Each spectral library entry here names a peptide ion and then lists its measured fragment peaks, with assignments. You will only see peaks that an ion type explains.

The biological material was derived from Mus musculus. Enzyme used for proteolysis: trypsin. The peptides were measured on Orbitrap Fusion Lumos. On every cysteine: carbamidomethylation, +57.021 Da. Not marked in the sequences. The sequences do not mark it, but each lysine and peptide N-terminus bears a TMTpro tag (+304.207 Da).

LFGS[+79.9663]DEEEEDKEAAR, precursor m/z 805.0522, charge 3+
{"mz": 120.081, "i": 215} <imm. F>;
{"mz": 175.119, "i": 681} <y1>;
{"mz": 305.214, "i": 999} <whole tag>;
{"mz": 317.193, "i": 403} <y3>;
{"mz": 390.304, "i": 455} <a1>;
{"mz": 418.298, "i": 940} <b1>;
{"mz": 439.772, "i": 746} <y5 2+>;
{"mz": 497.287, "i": 221} <y6 2+>;
{"mz": 561.807, "i": 199} <y7 2+>;
{"mz": 565.366, "i": 454} <b2>;
{"mz": 755.372, "i": 437} <y10 2+>;
{"mz": 878.534, "i": 276} <y5>;
{"mz": 949.439, "i": 525} <y14-H3PO4 2+>;
{"mz": 1064.515, "i": 349} <b7-H3PO4>;
{"mz": 1750.803, "i": 232} <y13-H3PO4>;
{"mz": 1897.864, "i": 201} <y14-H3PO4>
Confidence: almost certain, 99%

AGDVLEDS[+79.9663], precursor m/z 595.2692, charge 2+
{"mz": 186.016, "i": 85} <y1>;
{"mz": 203.066, "i": 441} <y2-H3PO4>;
{"mz": 215.139, "i": 23} <int LE-CO>;
{"mz": 227.066, "i": 66} <int ED-H2O>;
{"mz": 243.134, "i": 38} <int LE>;
{"mz": 245.077, "i": 21} <int ED>;
{"mz": 283.032, "i": 43} <y2-H2O>;
{"mz": 301.043, "i": 246} <y2>;
{"mz": 305.214, "i": 62} <whole tag>;
{"mz": 358.161, "i": 19} <int LED>;
{"mz": 376.251, "i": 93} <b1>;
{"mz": 412.075, "i": 50} <y3-H2O>;
{"mz": 430.086, "i": 23} <y3>;
{"mz": 433.273, "i": 101} <b2>;
{"mz": 548.300, "i": 999} <b3>;
{"mz": 619.373, "i": 112} <a4>;
{"mz": 647.368, "i": 744} <b4>;
{"mz": 732.457, "i": 60} <a5>;
{"mz": 760.451, "i": 283} <b5>;
{"mz": 861.499, "i": 31} <a6>;
{"mz": 889.494, "i": 99} <b6>
Confidence: almost certain, 99%

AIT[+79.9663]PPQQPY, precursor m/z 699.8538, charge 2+
{"mz": 136.076, "i": 131} <imm. Y>;
{"mz": 182.081, "i": 103} <y1>;
{"mz": 279.134, "i": 830} <y2>;
{"mz": 305.214, "i": 127} <whole tag>;
{"mz": 323.171, "i": 67} <int PPQ>;
{"mz": 348.256, "i": 63} <a1>;
{"mz": 354.177, "i": 60} <int PQQ>;
{"mz": 376.251, "i": 308} <b1>;
{"mz": 389.182, "i": 115} <y3-H2O>;
{"mz": 451.230, "i": 140} <int PPQQ>;
{"mz": 461.340, "i": 50} <a2>;
{"mz": 489.335, "i": 240} <b2>;
{"mz": 572.372, "i": 999} <b3-H3PO4>;
{"mz": 669.425, "i": 101} <b4-H3PO4>;
{"mz": 729.354, "i": 44} <y6>;
{"mz": 894.535, "i": 96} <b6-H3PO4>;
{"mz": 1022.592, "i": 89} <b7-H3PO4>
Confidence: almost certain, 99%

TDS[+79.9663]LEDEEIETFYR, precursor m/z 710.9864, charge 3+
{"mz": 120.080, "i": 466} <imm. F>;
{"mz": 136.075, "i": 302} <imm. Y>;
{"mz": 175.118, "i": 501} <y1>;
{"mz": 305.213, "i": 222} <whole tag>;
{"mz": 338.181, "i": 259} <y2>;
{"mz": 374.118, "i": 201} <int EDE>;
{"mz": 406.261, "i": 237} <b1>;
{"mz": 485.249, "i": 219} <y3>;
{"mz": 521.287, "i": 283} <b2>;
{"mz": 586.297, "i": 680} <y4>;
{"mz": 590.309, "i": 600} <b3-H3PO4>;
{"mz": 697.328, "i": 260} <y5-H2O>;
{"mz": 703.392, "i": 815} <b4-H3PO4>;
{"mz": 715.339, "i": 999} <y5>;
{"mz": 828.422, "i": 932} <y6>;
{"mz": 832.434, "i": 687} <b5-H3PO4>;
{"mz": 930.410, "i": 173} <b5>;
{"mz": 947.460, "i": 334} <b6-H3PO4>;
{"mz": 957.464, "i": 407} <y7>;
{"mz": 1076.502, "i": 189} <b7-H3PO4>;
{"mz": 1086.505, "i": 204} <y8>;
{"mz": 1201.532, "i": 353} <y9>
Confidence: almost certain, 99%

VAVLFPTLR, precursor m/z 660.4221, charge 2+
{"mz": 120.080, "i": 880} <imm. F>;
{"mz": 158.092, "i": 122} <y1-NH3>;
{"mz": 175.118, "i": 999} <y1>;
{"mz": 271.177, "i": 131} <y2-NH3>;
{"mz": 284.196, "i": 120} <int AVL>;
{"mz": 288.203, "i": 162} <y2>;
{"mz": 305.214, "i": 851} <whole tag>;
{"mz": 376.287, "i": 219} <a1>;
{"mz": 404.282, "i": 709} <b1>;
{"mz": 469.276, "i": 588} <y4-NH3>;
{"mz": 475.319, "i": 496} <b2>;
{"mz": 486.303, "i": 309} <y4>;
{"mz": 574.387, "i": 658} <b3>;
{"mz": 616.344, "i": 156} <y5-NH3>;
{"mz": 633.371, "i": 168} <y5>;
{"mz": 687.471, "i": 864} <b4>;
{"mz": 746.457, "i": 177} <y6>;
{"mz": 806.544, "i": 149} <a5>;
{"mz": 834.540, "i": 584} <b5>;
{"mz": 845.521, "i": 227} <y7>;
{"mz": 916.559, "i": 799} <y8>;
{"mz": 1014.627, "i": 350} <b7-H2O>
Confidence: almost certain, 99%

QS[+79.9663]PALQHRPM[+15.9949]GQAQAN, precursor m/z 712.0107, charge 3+
{"mz": 110.071, "i": 157} <imm. H>;
{"mz": 187.071, "i": 224} <y2-NH3>;
{"mz": 204.097, "i": 158} <y2>;
{"mz": 305.214, "i": 226} <whole tag>;
{"mz": 433.272, "i": 177} <b1>;
{"mz": 502.293, "i": 999} <b2-H3PO4>;
{"mz": 588.272, "i": 294} <y6>;
{"mz": 602.845, "i": 222} <b8-H3PO4 2+>;
{"mz": 670.383, "i": 283} <b4-H3PO4>;
{"mz": 768.361, "i": 209} <b4>;
{"mz": 783.467, "i": 148} <b5-H3PO4>;
{"mz": 817.429, "i": 205} <b12-H3PO4 2+>;
{"mz": 881.444, "i": 113} <b5>;
{"mz": 911.524, "i": 114} <b6-H3PO4>;
{"mz": 916.978, "i": 124} <b14-H3PO4 2+>;
{"mz": 1704.888, "i": 332} <b13-H3PO4>
Confidence: highly likely, 90%
Other contenders: QS[+79.9663]PALQHRP[+15.9949]MGQAQAN [less likely, 5%]